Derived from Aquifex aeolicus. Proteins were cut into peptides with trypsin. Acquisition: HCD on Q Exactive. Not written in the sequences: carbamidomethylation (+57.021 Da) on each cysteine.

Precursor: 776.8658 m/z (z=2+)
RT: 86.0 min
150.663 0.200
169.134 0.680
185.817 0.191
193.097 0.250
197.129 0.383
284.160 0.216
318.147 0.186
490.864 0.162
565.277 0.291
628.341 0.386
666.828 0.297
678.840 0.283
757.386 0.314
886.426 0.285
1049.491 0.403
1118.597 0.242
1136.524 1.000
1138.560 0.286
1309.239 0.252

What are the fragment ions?
169.134 = int. PV-28, 193.097 = a2, 197.129 = int. PV, 284.160 = int. PVS, 318.147 = b3, 628.341 = y5, 666.828 = y11^2+, 757.386 = y6, 886.426 = y7, 1049.491 = y8, 1136.524 = y9

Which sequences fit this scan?
GYPVSYEEPEINR
Estimated confidence: 0.99

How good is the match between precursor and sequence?
Calculated m/z 776.8675 implies an error of -2.2 ppm.

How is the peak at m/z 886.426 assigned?
m/z 886.426, ion y7, the last 7 residues (EEPEINR), charge 1+.